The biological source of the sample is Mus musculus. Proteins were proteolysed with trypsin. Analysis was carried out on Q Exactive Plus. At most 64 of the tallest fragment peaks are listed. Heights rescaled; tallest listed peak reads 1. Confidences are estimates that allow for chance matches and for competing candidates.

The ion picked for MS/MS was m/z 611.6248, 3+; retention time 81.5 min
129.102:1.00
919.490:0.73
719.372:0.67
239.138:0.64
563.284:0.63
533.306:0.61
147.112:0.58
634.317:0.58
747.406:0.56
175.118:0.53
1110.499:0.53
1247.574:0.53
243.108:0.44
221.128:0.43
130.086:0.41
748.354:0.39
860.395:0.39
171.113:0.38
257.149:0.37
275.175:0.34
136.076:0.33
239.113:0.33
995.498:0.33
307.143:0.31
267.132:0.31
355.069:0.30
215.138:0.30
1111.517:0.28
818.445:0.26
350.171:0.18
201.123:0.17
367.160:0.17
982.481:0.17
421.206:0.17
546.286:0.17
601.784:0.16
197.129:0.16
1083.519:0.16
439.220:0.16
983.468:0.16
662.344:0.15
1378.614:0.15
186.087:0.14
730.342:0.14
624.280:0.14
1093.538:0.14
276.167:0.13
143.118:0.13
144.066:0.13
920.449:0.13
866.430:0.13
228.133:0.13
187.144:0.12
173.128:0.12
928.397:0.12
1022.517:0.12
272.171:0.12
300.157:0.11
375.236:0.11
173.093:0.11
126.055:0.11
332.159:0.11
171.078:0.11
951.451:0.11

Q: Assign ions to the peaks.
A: 175.118: y1 +R; 276.167: y2 +T; 375.236: y3 +V; 533.306: y5 +GT; 662.344: y6 +E; 719.372: y7 +G; 866.430: y8 +F; 995.498: y9 +E; 1110.499: y10 +D; 1247.574: y11 +H; 624.280: y11(2+); 1378.614: y12 +M; 860.395: y16(2+); 171.113: b2 +LG; 228.133: b3 +G; 730.342: y13-H2O(2+); 143.118: a2; 243.108: int. GGQ

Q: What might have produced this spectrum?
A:
- LGGQVMHDEFGEGTVTR (0.99)